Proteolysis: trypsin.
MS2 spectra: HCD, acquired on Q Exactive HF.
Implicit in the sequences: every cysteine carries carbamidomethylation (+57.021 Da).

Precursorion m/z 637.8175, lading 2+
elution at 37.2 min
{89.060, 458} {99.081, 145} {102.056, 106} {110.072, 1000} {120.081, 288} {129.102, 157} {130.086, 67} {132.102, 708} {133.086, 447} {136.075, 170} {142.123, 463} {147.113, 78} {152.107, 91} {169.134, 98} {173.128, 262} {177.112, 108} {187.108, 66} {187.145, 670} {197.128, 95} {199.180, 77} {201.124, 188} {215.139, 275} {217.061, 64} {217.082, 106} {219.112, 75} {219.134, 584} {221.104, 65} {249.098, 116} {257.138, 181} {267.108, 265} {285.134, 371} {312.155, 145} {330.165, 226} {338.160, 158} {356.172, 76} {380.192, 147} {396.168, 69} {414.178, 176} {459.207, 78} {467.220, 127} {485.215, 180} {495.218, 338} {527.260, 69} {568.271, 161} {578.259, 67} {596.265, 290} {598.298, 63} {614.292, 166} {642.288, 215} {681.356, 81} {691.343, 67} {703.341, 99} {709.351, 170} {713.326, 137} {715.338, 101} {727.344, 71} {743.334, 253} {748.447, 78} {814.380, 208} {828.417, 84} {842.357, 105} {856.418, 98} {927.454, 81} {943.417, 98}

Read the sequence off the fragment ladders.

The neutral mass is 1273.620 Da for the 2+ precursor at m/z 637.8175.

y-ion ladder, read starting at the C-terminus, from H2O plus a proton (19.018):
y1 132.102: +113.084 = L/I
y2 219.134: +87.032 = S
y? 703.341: +484.207 = unidentified residues
Last y ion to whole peptide (MH+): 571.29 = unidentified residues

For the b series, read from the N-terminus and start from a proton (1.007):
b2 215.139: +214.132 = a gap that could be L/I + T
b3 330.165: +115.026 = D
b? 709.351: +379.186 = unidentified residues
b? 856.418: +147.067 = F
b? 927.454: +71.036 = A
What remains between the final b ion and the whole peptide (MH+, less water)? 329.16 = unidentified residues

From b 330.165, y 703.341 and the neutral mass: 242.13 = a gap that could be E + L/I, or K + N
From b 709.351, y 703.341 and the neutral mass: 137.06 = H
From b 927.454, y 219.134 and the neutral mass: 129.05 = E

Reading, N- to C-terminus: [gap 214.132]D[gap 242.13]HFAESL (unresolved stretches are given as masses). L = Leu or Ile.

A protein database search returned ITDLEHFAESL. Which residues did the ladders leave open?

- IT: calculated 214.132, observed 214.132
- LE: calculated 242.127, observed 242.13
The whole peptide comes to 1273.619 Da, against 1273.620 measured.

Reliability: 0.99
Peak assignments: imm E at 102.056, imm H at 110.072, imm F at 120.081, y1 at 132.102, a2 at 187.145, b2-H2O at 197.128, y2-H2O at 201.124, b2 at 215.139, y2 at 219.134, b3-H2O at 312.155, b3 at 330.165, HFA internal at 356.172, LEH internal at 380.192, EHF-H2O internal at 396.168, EHF internal at 414.178, TDLE internal at 459.207, EHFA internal at 485.215, DLEH internal at 495.218, LEHF internal at 527.260, a6 at 681.356, b6-H2O at 691.343, y6 at 703.341, b6 at 709.351, y7-H2O at 814.380, b7 at 856.418, b8 at 927.454